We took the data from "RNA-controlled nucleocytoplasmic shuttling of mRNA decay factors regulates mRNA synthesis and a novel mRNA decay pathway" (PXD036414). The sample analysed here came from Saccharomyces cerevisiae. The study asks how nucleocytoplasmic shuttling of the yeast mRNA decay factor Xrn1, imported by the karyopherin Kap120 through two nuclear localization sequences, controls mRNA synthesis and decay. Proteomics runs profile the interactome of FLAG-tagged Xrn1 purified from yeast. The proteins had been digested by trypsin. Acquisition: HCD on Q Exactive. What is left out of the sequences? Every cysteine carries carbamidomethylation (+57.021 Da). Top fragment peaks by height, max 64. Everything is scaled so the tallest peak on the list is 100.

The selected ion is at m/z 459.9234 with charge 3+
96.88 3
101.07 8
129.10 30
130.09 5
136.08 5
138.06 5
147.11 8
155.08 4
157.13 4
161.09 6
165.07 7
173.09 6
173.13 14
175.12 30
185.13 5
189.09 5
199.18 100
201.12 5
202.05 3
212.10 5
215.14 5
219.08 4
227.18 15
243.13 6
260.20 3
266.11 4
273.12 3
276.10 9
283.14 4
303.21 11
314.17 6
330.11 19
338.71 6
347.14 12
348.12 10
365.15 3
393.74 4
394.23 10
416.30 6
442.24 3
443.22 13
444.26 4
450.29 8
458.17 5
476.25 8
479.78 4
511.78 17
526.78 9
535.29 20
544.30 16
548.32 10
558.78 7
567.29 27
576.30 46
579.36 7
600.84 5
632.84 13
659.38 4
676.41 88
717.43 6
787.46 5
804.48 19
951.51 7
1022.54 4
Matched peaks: 147.11 y1; 303.21 y2; 416.30 y3; 579.36 y4; 676.41 y5; 338.71 y5 2+; 804.48 y6; 951.51 y7; 476.25 y7 2+; 511.78 y8 2+; 576.30 y9 2+; 632.84 y10 2+; 227.18 b2; 129.10 y1-H2O; 130.09 y1-NH3; 394.23 y6-NH3 2+; 444.26 y7-CH4SO 2+; 479.78 y8-CH4SO 2+; 544.30 y9-CH4SO 2+; 567.29 y9-H2O 2+; 600.84 y10-CH4SO 2+; 199.18 a2; 215.14 int. IE-CO; 219.08 int. AM(+15.99); 243.13 int. IE; 276.10 int. M(+15.99)Q; 314.17 int. IEA; 330.11 int. EAM(+15.99)-H2O; 347.14 int. AM(+15.99)Q; 348.12 int. EAM(+15.99); 101.07 imm. Q; 136.08 imm. Y
Best match: LIEAM(+15.99)QPYLRK, confident
Molecular formula: C62H104N16O17S
Error: -0.2 ppm
Cleavages seen: 10 of 10
Source protein: 5'-3' exoribonuclease 1 (XRN1, P22147)
Position in protein: 652-662
Residues whose order the peaks leave open: none